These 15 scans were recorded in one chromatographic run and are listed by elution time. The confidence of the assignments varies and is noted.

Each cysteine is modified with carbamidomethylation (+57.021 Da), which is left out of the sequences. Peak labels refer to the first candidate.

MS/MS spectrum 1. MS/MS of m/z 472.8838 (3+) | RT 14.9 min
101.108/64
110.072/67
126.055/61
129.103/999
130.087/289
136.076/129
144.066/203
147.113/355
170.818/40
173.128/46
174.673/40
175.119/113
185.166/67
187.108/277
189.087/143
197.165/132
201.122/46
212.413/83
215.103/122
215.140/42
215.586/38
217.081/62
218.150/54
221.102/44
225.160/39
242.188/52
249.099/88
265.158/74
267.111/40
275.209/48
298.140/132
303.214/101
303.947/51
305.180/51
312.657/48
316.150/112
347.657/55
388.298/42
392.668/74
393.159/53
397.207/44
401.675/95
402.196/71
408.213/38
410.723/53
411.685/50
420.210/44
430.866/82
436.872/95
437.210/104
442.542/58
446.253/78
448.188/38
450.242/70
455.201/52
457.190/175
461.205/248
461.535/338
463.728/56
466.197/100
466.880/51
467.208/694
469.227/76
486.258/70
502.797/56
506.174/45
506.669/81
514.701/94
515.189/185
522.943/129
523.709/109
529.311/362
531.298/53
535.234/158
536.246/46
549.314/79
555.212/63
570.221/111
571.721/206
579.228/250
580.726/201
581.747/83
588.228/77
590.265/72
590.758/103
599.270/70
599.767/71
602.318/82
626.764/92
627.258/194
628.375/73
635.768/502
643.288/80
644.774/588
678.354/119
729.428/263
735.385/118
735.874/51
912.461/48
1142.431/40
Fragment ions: a1 (101.108); y1-H2O (129.103); y1-NH3 (130.087); y1 (147.113); b2-NH3 (225.160); b2 (242.188); y2 (275.209); y5-H2O 2+ (312.657); y3 (388.298); y6-H2O 2+ (392.668); y6-NH3 2+ (393.159); y6 2+ (401.675); y7-H2O 2+ (457.190); y7 2+ (466.197); precursor-H2O 3+ (466.880); precursor-NH3 3+ (467.208); b4-NH3 (469.227); b4 (486.258); b8-H2O 2+ (506.174); b8-NH3 2+ (506.669); y8-H2O 2+ (514.701); b8 2+ (515.189); y8 2+ (523.709); b9 2+ (571.721); y9-H2O 2+ (579.228); y9 2+ (588.228); b10-H2O 2+ (626.764); b10-NH3 2+ (627.258); b10 2+ (635.768); y10 2+ (644.774); b9 (1142.431)
Candidates, best first:
1) KLEDECSELKK, carrying a calcium ion in place of two protons (+37.947 Da) at an undetermined site (prob. 90%)

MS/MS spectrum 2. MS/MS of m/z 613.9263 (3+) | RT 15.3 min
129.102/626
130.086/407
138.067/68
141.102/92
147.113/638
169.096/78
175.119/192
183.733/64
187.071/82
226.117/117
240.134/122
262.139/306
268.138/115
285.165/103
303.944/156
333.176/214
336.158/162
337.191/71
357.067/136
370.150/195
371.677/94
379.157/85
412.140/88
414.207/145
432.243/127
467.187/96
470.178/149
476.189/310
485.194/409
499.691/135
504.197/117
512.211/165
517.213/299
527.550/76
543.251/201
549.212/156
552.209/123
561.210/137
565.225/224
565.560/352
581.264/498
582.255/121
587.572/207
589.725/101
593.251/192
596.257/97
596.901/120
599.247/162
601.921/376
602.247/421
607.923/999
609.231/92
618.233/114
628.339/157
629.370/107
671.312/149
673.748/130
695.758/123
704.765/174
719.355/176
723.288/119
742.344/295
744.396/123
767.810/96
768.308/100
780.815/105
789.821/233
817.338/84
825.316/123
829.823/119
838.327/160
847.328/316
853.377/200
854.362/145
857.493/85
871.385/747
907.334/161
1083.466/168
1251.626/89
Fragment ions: y1-H2O (129.102); y1-NH3 (130.086); y1 (147.113); internal AD (187.071); y2 (262.139); b2-NH3 (268.138); b2 (285.165); y3 (333.176); b5 2+ (336.158); b6 2+ (371.677); b3 (414.207); y4 (432.243); y9-H2O 2+ (476.189); y9 2+ (485.194); b4 (543.251); b9-H2O 2+ (552.209); b9 2+ (561.210); b10 2+ (589.725); precursor-H2O 3+ (607.923); b5 (671.312); b12-H2O 2+ (695.758); b12 2+ (704.765); y7 (719.355); b6 (742.344); b14-H2O 2+ (780.815); b14 2+ (789.821); b15-H2O 2+ (838.327); b15 2+ (847.328); b7-H2O (853.377); b7-NH3 (854.362); b7 (871.385)
Candidates, best first:
1) QREEQAEPDGTEVADK plus a calcium ion in place of two protons (+37.947 Da), site not determined (prob. 90%)

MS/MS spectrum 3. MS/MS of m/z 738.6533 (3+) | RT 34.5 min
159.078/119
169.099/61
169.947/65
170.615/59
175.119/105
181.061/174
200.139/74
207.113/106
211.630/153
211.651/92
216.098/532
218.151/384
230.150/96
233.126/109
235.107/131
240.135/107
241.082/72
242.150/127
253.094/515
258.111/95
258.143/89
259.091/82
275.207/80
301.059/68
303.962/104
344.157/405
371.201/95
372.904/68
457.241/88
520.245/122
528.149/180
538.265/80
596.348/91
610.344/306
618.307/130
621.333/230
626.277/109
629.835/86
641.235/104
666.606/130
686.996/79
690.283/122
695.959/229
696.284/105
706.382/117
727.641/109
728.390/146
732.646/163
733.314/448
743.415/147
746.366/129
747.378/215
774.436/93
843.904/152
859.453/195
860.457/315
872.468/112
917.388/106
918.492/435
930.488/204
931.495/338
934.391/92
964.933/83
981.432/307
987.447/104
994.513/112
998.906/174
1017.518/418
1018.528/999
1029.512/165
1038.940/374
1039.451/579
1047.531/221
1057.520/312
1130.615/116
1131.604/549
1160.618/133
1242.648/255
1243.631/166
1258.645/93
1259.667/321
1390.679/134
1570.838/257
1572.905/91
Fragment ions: y2-H2O (200.139); y2 (218.151); b2 (253.094); y4-H2O (457.241); b8 2+ (520.245); b4 (528.149); y5 (626.277); b5 (641.235); precursor-H2O 3+ (732.646); y13 2+ (843.904); b14 2+ (934.391); y15 2+ (981.432); b15 2+ (998.906); y16 2+ (1038.940); b8 (1039.451)
Candidates, best first:
1) HDCDLLREQYEEEQEAK and a sodium ion in place of a proton (+21.982 Da), position not fixed by the fragments (prob. 90%)

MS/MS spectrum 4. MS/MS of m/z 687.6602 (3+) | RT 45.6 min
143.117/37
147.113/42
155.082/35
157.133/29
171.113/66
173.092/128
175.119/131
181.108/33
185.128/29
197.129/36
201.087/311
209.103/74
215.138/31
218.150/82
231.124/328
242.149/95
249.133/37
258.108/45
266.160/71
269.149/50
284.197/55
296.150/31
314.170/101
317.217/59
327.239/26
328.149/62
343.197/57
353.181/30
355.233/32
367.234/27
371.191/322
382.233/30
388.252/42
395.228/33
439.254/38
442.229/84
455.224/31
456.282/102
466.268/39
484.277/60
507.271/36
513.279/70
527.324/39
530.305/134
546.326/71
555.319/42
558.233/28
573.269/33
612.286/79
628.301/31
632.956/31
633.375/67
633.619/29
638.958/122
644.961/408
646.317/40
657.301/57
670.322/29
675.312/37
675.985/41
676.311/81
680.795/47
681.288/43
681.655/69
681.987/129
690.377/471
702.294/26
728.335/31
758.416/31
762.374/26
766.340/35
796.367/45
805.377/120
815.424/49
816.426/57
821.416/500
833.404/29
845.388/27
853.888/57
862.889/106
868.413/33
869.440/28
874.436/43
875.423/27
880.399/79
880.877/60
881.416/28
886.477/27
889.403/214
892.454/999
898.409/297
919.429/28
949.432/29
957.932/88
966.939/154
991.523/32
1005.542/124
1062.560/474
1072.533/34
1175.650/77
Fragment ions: -
Candidates, best first: unknown

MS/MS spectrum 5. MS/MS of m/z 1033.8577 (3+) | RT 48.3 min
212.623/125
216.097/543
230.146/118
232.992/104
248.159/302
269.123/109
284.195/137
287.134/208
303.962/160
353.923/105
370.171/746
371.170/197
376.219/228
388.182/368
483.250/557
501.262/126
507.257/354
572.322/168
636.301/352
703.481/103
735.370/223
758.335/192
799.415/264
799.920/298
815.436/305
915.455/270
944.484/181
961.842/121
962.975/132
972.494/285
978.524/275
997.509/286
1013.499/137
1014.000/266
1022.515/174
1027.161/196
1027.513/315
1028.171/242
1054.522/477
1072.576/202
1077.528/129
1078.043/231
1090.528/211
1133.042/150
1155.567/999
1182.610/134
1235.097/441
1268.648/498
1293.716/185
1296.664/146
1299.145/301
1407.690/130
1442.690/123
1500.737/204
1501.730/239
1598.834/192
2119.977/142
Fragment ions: b2 (216.097); y2-H2O (230.146); y2 (248.159); b3-H2O (269.123); b3 (287.134); b4-H2O (370.171); y3 (376.219); b4 (388.182); b5-H2O (483.250); b5 (501.262); y4 (507.257); y5 (636.301); y6 (735.370); y15 2+ (799.415); y15 2+ M+1 (799.920); b7 (815.436); b17 2+ (915.455); b8 (944.484); b18-H2O 2+ (962.975); y8 (997.509); y19 2+ (1013.499); b19-NH3 2+ (1014.000); b19 2+ (1022.515); precursor-NH3 3+ (1027.513); y9 (1054.522); b9 (1072.576); y20 2+ (1077.528); y21-H2O 2+ (1133.042); y10 (1155.567); y22 2+ (1235.097); y11 (1268.648); y23 2+ (1299.145); b13 (1500.737); b13 M+1 (1501.730)
Candidates, best first:
1) NTATIKWEKPESDGGSKITGYVVEMQTK at M+2 (prob. 99%)
Elemental formula: C135H217N35O46S; Bonds covered: 18 of 27; From protein: Titin (Ttn, A2ASS6)

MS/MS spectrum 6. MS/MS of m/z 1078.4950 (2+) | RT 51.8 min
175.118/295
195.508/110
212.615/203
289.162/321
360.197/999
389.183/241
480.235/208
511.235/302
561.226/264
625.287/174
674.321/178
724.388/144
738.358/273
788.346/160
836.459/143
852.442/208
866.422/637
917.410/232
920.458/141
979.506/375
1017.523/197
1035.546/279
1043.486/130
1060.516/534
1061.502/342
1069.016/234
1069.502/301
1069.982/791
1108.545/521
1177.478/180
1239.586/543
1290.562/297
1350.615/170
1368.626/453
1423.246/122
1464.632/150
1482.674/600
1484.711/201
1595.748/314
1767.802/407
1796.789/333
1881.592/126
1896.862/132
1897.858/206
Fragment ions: y1 (175.118); y2 (289.162); b3 (389.183); y4-H2O (511.235); b5 (561.226); y5-H2O (625.287); b6 (674.321); y6-H2O (738.358); b7 (788.346); y7-H2O (866.422); b8 (917.410); y8-H2O (979.506); precursor-H2O 2+ (1069.502); precursor-NH3 2+ (1069.982); y9 (1108.545); y10 (1239.586); y11-H2O (1350.615); y11 (1368.626); y12 (1482.674); y13 (1595.748); y15 (1767.802); y16 (1896.862); y16 M+1 (1897.858)
Candidates, best first:
1) KMEGDLNEME[Dehydrated]IQLNH[Oxidation]SNR (prob. 35%)
2) something unlisted (prob. 65%)

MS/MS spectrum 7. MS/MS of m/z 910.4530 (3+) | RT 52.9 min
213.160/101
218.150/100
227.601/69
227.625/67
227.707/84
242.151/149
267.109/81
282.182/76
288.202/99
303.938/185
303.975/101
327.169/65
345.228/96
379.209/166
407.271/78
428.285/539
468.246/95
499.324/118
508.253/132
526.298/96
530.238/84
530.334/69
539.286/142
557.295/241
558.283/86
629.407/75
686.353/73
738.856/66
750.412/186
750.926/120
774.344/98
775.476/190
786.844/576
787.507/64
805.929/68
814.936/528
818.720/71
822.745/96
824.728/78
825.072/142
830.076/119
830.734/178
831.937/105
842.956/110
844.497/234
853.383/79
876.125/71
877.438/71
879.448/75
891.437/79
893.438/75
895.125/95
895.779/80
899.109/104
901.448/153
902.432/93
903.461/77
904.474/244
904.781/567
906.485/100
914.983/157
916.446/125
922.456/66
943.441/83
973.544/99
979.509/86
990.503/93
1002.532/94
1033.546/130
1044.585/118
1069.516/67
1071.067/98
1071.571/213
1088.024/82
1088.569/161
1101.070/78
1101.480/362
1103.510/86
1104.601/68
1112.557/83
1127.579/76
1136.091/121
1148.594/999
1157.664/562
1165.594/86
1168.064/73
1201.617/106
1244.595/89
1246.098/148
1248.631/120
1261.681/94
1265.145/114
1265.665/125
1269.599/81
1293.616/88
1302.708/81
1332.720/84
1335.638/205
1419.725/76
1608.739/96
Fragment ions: b2 (242.151); y2 (288.202); b3 (379.209); b4 (508.253); y4 (530.334); y5 (629.407); y13 2+ (750.412); b13 2+ (786.844); y14-H2O 2+ (805.929); y14 2+ (814.936); y21 3+ (830.076); y7 (844.497); y15 2+ (879.448); precursor-NH3 3+ (904.781); y16 2+ (914.983); b16 2+ (943.441); y8 (973.544); y17 2+ (990.503); y9 (1044.585); b9 (1101.480); y10 (1157.664); y21 2+ (1244.595); b22-NH3 2+ (1269.599)
Candidates, best first:
1) IQHELEEAEERADIAESQVNKLR with a sodium ion in place of a proton (+21.982 Da) (unlocalised) (prob. 45%)
2) LQHELEEAEERADIAESQVNKLR, carrying a sodium ion in place of a proton (+21.982 Da) at an undetermined site (prob. 45%)
The I/L forms fit the peaks equally well.

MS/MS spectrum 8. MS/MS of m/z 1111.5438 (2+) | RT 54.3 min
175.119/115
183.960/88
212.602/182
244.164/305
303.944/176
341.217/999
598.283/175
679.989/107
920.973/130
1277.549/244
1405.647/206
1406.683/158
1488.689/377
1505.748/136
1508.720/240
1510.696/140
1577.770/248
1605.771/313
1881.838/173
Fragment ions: y2 (244.164); y3 (341.217); b7-H2O (598.283); y14 (1605.771)
Candidates, best first:
1) TEGGATVTVKDDQVFSMNPPK at M+1 (prob. 60%)
2) something unlisted (prob. 40%)

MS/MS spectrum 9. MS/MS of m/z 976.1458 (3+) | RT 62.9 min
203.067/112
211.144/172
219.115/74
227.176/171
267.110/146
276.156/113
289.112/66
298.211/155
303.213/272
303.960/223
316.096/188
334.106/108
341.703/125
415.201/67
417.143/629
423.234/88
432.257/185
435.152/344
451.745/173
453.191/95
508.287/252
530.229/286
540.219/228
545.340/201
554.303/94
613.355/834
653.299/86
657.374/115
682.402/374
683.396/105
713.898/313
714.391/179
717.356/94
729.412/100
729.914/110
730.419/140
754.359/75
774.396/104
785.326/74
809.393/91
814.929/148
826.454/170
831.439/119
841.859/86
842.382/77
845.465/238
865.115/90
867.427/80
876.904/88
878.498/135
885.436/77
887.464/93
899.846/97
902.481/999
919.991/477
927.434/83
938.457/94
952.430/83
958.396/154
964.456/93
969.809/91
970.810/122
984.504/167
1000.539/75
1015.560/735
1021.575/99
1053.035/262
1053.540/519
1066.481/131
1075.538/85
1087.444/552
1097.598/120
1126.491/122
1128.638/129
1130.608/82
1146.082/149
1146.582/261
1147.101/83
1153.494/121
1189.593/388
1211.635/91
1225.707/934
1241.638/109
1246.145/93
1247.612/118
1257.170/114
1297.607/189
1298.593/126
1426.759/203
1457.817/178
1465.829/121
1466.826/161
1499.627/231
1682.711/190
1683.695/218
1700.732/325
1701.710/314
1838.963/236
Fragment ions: b2 (203.067); internal PL (211.144); internal IL (227.176); internal HE (267.110); y2 (303.213); b3-H2O (316.096); b3 (334.106); y5 2+ (341.703); b4-H2O (417.143); y6 2+ (423.234); y3 (432.257); b4 (435.152); y7 2+ (451.745); internal WHE (453.191); y8 2+ (508.287); b5-H2O (530.229); internal SWHE (540.219); y4 (545.340); y10 2+ (613.355); y5 (682.402); y13 2+ (713.898); y15 2+ (814.929); b16-H2O 2+ (841.859); y6 (845.465); y7 (902.481); y17 2+ (919.991); b8 (958.396); precursor-H2O 3+ (969.809); y18 2+ (984.504); y8 (1015.560); y19 2+ (1053.035); y19 2+ M+1 (1053.540); b9 (1087.444); y9 (1128.638); y20 2+ (1146.082); y20 2+ M+1 (1146.582); y21 2+ (1189.593); y10 (1225.707); y22 2+ (1246.145); b23 2+ (1247.612); b11 (1297.607); y13 (1426.759); b13 (1499.627); b16-H2O (1682.711); b16 (1700.732); y17 (1838.963)
Candidates, best first:
1) DSMTISWHEPLSDGGSPILGYHIERK at M+1 (prob. 99%)
Elemental formula: C129H197N35O41S; Bonds covered: 19 of 25; From protein: Titin (Ttn, A2ASS6)

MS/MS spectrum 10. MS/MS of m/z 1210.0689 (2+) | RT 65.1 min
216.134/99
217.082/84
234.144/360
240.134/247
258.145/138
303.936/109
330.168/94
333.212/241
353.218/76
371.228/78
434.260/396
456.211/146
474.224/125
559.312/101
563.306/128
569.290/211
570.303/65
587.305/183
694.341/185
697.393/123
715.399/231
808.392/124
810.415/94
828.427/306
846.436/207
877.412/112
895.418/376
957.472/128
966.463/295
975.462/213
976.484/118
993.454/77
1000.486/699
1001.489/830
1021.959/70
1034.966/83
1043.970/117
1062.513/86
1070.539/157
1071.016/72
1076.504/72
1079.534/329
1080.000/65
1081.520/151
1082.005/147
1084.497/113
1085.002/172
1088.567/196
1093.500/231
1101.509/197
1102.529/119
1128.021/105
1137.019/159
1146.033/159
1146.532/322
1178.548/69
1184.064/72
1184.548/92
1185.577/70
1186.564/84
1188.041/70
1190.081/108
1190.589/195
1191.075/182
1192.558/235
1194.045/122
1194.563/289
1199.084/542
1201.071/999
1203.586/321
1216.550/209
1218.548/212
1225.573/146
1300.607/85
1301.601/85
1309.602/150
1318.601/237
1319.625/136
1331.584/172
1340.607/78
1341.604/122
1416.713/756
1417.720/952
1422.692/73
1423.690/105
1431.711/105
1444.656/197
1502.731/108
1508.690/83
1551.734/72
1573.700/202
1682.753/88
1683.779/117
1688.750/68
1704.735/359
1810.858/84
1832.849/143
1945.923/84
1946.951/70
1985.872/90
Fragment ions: y2-H2O (216.134); internal SE (217.082); y2 (234.144); b2-H2O (240.134); b2 (258.145); internal SEL (330.168); y3 (333.212); internal ELK-H2O (353.218); internal ELK (371.228); y4 (434.260); b4-H2O (456.211); b4 (474.224); a5 (559.312); y5 (563.306); b5-H2O (569.290); b5 (587.305); y6 (694.341); b6-H2O (697.393); b6 (715.399); y7 (808.392); b7-H2O (828.427); b7 (846.436); y8-H2O (877.412); y8 (895.418); b8-H2O (957.472); y9 (966.463); b8 (975.462); b17 2+ (993.454); b18-H2O 2+ (1034.966); b18 2+ (1043.970); y10-NH3 (1062.513); b9-H2O (1070.539); y10 (1079.534); y19 2+ (1081.520); b19-H2O 2+ (1084.497); b19-NH3 2+ (1085.002); b9 (1088.567); b19 2+ (1093.500); b20-H2O 2+ (1128.021); b20 2+ (1137.019); b10-H2O (1185.577); b10-NH3 (1186.564); precursor-H2O 2+ (1201.071); b10 (1203.586); y11 (1216.550); y12 (1331.584); b11 (1340.607); b11 M+1 (1341.604); y13 (1444.656); y14 (1573.700); y15 (1704.735); y16 (1832.849); y17 (1945.923); b17 (1985.872)
Candidates, best first:
1) EKSELKMEIDDLASNMETVSK with a sodium ion in place of a proton (+21.982 Da); the site is not settled (prob. 90%)
From protein: Myosin-4 (Myh4, Q5SX39)

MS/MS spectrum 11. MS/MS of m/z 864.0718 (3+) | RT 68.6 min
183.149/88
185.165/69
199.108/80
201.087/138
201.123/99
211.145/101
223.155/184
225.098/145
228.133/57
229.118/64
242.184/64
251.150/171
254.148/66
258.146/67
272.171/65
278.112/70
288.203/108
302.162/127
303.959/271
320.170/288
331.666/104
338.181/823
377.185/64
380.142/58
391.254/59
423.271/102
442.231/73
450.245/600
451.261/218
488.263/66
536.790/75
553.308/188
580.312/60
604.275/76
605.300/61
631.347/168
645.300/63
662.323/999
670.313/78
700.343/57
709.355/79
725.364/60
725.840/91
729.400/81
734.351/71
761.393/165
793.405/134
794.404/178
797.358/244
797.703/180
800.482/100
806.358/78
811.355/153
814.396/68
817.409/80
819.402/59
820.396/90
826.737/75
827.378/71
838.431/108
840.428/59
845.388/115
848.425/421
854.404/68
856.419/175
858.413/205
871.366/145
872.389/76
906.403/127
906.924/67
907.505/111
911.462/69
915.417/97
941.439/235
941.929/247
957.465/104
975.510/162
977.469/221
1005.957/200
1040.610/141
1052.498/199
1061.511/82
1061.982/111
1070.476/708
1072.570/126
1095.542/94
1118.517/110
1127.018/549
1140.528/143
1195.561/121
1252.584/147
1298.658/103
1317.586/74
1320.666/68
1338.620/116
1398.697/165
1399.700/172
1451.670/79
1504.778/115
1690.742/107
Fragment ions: -
Candidates, best first: none found

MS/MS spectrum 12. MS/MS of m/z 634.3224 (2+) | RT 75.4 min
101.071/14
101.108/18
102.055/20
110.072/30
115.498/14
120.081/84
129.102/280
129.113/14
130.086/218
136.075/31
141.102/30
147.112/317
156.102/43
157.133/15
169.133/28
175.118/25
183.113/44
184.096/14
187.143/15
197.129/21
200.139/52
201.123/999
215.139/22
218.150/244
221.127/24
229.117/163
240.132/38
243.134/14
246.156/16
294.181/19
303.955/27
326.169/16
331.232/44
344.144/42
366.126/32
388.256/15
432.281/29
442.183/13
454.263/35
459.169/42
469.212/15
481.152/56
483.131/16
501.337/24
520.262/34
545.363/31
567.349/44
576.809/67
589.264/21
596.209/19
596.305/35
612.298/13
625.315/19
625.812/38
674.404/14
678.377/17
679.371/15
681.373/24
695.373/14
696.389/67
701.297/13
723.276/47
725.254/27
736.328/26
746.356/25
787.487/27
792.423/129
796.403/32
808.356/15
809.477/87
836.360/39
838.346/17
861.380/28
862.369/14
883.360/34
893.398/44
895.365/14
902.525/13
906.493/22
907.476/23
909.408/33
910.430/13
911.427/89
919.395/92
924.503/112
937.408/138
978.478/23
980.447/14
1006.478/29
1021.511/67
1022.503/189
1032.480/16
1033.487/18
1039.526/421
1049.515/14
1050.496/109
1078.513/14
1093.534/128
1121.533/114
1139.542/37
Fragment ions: immonium K (101.108); y1-H2O (129.102); y1-NH3 (130.086); y1 (147.112); internal LT-CO (187.143); internal LT-H2O (197.129); y2-H2O (200.139); a2 (201.123); internal LT (215.139); y2 (218.150); b2 (229.117); y3 (331.232); b3 (344.144); y4 (432.281); b4 (459.169); y9 2+ (520.262); y5 (545.363); y10 2+ (576.809); precursor-H2O 2+ (625.315); precursor-NH3 2+ (625.812); y6-H2O (678.377); y6 (696.389); b6 (723.276); y7 (809.477); b7 (836.360); y8-H2O (906.493); y8-NH3 (907.476); b8-H2O (919.395); y8 (924.503); b8 (937.408); y9-H2O (1021.511); y9-NH3 (1022.503); b9-H2O (1032.480); b9-H2O M+1 (1033.487); y9 (1039.526); b9 (1050.496); a10 (1093.534); b10 (1121.533)
Candidates, best first:
1) DIDDLELTLAK with a sodium ion in place of a proton (+21.982 Da) (unlocalised) (prob. 90%)

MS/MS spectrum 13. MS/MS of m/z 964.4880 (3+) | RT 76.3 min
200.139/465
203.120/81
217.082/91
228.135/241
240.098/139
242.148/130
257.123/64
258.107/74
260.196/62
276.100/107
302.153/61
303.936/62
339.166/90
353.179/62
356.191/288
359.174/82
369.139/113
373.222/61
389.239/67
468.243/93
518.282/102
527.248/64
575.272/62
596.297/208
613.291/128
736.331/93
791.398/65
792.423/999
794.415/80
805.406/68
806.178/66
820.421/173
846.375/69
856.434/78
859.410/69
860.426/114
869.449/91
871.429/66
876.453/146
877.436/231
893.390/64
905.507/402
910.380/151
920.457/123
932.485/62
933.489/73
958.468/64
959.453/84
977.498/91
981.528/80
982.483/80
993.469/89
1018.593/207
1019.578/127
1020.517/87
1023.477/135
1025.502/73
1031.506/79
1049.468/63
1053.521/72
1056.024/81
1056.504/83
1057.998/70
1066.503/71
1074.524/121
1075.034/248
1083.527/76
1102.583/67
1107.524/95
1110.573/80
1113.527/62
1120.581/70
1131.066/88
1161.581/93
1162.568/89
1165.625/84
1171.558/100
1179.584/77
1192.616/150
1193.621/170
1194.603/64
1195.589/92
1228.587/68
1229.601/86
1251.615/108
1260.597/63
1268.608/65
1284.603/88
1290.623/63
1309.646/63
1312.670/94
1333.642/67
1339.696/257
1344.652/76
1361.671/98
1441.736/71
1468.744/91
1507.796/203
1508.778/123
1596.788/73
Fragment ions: -
Candidates, best first: unassigned

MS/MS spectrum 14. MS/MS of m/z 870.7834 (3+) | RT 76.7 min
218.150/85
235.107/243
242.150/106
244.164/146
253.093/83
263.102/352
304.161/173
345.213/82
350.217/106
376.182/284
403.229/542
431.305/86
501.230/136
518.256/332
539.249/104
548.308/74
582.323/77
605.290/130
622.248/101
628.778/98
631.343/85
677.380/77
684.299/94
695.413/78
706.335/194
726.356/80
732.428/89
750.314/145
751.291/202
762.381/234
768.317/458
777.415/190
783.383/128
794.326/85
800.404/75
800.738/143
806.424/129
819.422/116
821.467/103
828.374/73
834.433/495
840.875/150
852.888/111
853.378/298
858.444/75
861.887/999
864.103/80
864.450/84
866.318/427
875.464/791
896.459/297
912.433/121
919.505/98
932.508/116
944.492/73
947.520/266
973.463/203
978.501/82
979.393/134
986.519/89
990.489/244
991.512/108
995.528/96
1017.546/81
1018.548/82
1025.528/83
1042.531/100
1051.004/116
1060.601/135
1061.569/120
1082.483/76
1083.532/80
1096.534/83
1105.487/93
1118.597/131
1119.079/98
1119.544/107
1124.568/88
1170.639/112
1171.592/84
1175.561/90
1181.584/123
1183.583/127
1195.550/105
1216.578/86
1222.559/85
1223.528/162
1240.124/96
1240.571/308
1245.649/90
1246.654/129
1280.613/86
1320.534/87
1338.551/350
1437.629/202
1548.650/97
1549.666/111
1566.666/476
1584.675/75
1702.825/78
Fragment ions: a2 (235.107); y2 (244.164); b2 (263.102); y3 (345.213); b3 (376.182); b4 (539.249); y7 (777.415); y15 2+ (821.467); y8 (834.433); precursor-H2O 3+ (864.450); y9 (947.520); y18 2+ (986.519); y10 (1060.601); b20-NH3 2+ (1124.568); b10-H2O (1175.561); b21 2+ (1183.583)
Candidates, best first:
1) DFIYVSQDPKDQLLLGPTYATPK at M+1 (prob. 70%)
2) DFIYVSQ[Deamidated]DPKDQLLLGPTYATPK (prob. 15%)
3) something unlisted (prob. 15%)
Deamidation and a 13C precursor both add about 1 Da.
From protein: Trifunctional enzyme subunit beta, mitochondrial (Hadhb, Q99JY0)

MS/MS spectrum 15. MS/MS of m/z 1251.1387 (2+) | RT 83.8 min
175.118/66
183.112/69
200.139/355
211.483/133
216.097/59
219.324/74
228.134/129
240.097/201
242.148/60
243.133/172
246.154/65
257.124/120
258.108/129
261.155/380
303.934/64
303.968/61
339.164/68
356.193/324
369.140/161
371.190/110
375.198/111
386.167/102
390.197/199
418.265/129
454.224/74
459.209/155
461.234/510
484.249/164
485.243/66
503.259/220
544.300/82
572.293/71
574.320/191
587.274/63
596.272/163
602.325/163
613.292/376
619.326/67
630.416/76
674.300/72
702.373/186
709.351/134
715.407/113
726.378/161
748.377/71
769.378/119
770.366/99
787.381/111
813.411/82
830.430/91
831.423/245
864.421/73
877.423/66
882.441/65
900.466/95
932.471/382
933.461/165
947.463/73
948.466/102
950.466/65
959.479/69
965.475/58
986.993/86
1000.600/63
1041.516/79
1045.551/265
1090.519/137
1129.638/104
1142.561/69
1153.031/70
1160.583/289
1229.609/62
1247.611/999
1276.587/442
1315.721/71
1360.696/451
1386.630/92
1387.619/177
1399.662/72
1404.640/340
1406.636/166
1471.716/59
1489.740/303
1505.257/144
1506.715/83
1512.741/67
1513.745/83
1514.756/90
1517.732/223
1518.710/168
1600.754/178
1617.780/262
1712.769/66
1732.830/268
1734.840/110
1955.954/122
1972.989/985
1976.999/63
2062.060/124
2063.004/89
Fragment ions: internal AEG-H2O (240.097); internal AEG (258.108); y3 (261.155); internal NLQ (356.193); internal QEI (371.190); internal QQE (386.167); y4 (390.197); internal DLTE (459.209); y5 (461.234); internal NLQQ (484.249); y6 (574.320); y7 (702.373); y8-H2O (813.411); y8 (831.423); y16-H2O 2+ (864.421); y9 (932.471); y18 2+ (986.993); y10 (1045.551); y11-H2O (1142.561); y11 (1160.583); y12-H2O (1229.609); y12 (1247.611); y13 (1360.696); y14-H2O (1471.716); y14 (1489.740); y15-NH3 (1600.754); y15 (1617.780); y18-NH3 (1955.954); y18 (1972.989)
Candidates, best first:
1) RENKNLQQEISDLTEQIAEGGK at M+1 (prob. 95%)
Elemental formula: C103H174N32O40; Bonds covered: 14 of 21

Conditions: The origin of the sample is Mus musculus. Proteolysis: trypsin. Measured on Q Exactive HF (HCD).